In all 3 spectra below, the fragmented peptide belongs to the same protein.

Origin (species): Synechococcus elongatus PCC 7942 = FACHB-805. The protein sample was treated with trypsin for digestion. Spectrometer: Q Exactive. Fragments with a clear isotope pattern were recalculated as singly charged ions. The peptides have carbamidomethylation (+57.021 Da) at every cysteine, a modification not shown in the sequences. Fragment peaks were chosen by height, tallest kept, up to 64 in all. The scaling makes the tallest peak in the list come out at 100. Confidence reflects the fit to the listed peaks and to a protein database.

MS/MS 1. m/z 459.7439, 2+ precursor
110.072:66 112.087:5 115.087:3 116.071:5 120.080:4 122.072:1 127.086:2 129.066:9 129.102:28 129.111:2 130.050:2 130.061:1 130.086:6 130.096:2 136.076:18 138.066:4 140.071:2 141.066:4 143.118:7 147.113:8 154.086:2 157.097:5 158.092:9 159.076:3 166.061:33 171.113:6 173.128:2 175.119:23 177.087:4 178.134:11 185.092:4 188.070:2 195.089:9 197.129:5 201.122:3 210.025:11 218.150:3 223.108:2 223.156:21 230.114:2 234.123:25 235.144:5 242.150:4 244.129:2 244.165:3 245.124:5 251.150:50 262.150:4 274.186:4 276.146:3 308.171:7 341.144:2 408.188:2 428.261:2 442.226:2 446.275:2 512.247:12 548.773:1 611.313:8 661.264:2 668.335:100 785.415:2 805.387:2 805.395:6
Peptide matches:
  LHGVSYSR - 0.99
Explained peaks: y1 (175.119) | y2 (262.150) | y4 (512.247) | y5 (611.313) | y6 (668.335) | y7 (805.395) | b2 (251.150) | b3 (308.171) | y1-NH3 (158.092) | y2-NH3 (245.124) | y3-NH3 (408.188) | a2 (223.156) | int(GV-CO) (129.102) | int(GV) (157.097) | int(HG) (195.089) | int(GVS) (244.129) | imm(H) (110.072) | imm(R-NH3) (112.087) | imm(Y) (136.076)

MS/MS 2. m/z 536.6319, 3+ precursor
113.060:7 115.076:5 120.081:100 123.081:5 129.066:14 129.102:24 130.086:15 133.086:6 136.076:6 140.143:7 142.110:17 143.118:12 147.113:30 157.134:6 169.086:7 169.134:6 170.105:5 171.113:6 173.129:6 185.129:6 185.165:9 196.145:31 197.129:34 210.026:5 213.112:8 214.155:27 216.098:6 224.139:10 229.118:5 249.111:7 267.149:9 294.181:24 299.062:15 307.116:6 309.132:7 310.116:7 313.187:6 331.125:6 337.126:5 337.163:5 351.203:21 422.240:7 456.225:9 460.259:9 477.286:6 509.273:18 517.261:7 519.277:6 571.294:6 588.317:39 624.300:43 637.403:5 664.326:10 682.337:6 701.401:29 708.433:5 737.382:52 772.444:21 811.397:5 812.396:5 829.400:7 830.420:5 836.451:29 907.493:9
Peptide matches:
  KM(+15.99)LAQLAVLDSAGFK - 0.99
Explained peaks: y1 (147.113) | y2 (294.181) | y3 (351.203) | y4 (422.240) | y5 (509.273) | y6 (624.300) | y7 (737.382) | y8 (836.451) | y9 (907.493) | b4 (460.259) | b5 (588.317) | b6 (701.401) | b7 (772.444) | y1-H2O (129.102) | y1-NH3 (130.086) | b5-NH3 (571.294) | b6-CH4SO (637.403) | int(AG) (129.066) | int(AV-CO) (143.118) | int(LA-CO) (157.134) | int(AV) (171.113) | int(LA) (185.129) | int(SAG) (216.098) | int(LD) (229.118) | int(LAQ) (313.187) | int(DSAG) (331.125) | imm(F) (120.081)

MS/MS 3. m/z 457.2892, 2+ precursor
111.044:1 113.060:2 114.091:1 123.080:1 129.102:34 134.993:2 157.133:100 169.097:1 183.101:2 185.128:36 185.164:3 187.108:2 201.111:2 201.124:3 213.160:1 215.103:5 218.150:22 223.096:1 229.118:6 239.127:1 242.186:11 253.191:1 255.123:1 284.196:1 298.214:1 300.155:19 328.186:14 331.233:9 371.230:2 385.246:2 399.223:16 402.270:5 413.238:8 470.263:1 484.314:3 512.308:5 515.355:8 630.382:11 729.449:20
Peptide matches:
  AIVDLALKA - 0.99
Explained peaks: y2 (218.150) | y3 (331.233) | y4 (402.270) | y5 (515.355) | y6 (630.382) | y7 (729.449) | b2 (185.128) | b3 (284.196) | b4 (399.223) | b5 (512.308) | y2-NH3 (201.124) | y4-NH3 (385.246) | a2 (157.133) | a4 (371.230) | a5 (484.314) | int(IV-CO) (185.164) | int(VD-CO) (187.108) | int(IV) (213.160) | int(VD) (215.103) | int(DL) (229.118) | int(LK) (242.186) | int(LAL) (298.214) | int(DLA) (300.155) | int(IVD) (328.186) | int(DLAL) (413.238)

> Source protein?
Large ribosomal subunit protein bL20 (rplT, Q31NR2).

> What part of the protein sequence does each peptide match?
LHGVSYSR (71-78), KMLAQLAVLDSAGFK (93-107), AIVDLALKA (108-116).

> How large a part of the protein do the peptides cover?
32 of 116 residues; coverage 28%.